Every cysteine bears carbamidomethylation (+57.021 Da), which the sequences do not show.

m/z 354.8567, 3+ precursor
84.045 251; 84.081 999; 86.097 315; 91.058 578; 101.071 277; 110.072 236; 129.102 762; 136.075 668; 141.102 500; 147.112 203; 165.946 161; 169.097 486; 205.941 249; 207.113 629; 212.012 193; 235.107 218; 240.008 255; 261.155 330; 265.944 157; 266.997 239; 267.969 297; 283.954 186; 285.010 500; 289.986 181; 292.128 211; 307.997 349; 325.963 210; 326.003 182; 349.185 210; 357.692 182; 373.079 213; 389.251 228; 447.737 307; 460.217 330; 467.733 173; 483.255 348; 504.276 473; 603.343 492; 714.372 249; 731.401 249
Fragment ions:
- 147.112: y1
- 261.155: y3
- 389.251: y4
- 504.276: y5
- 603.343: y6
- 731.401: y7
- 447.737: y8 2+
- 483.255: y9 2+
- 169.097: b2
- 460.217: b4
- 129.102: y1-H2O
- 714.372: y7-NH3
- 357.692: y7-NH3 2+
- 141.102: a2
- 349.185: parent-NH3 3+
- 84.045: Q-NH3 immonium
- 84.081: K-NH3 immonium
- 101.071: Q immonium
- 136.075: Y immonium
Proposed peptide: PAYQVDKGGK
Confidence: high
Also possible: -
Modifications: none
Elemental formula: C47H75N13O15
Calculated mass: 1061.5506 Da
Cleavages seen: 8 of 9
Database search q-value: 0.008
From protein: Myosin-binding protein C, slow-type (Mybpc1, A0A571BEN1)
Position in protein: 247-256
Protein's organism: Mus musculus
Residues whose order the peaks leave open: none

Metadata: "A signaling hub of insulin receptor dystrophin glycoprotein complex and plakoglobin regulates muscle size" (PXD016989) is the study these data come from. The analysed material came from Mus musculus. Sample conditions: extract: anion exchange (Resource Q) protein complex fraction, SDS-PAGE lane in-gel digest. The proteins were cleaved with trypsin. Data were collected with HCD fragmentation on Q Exactive.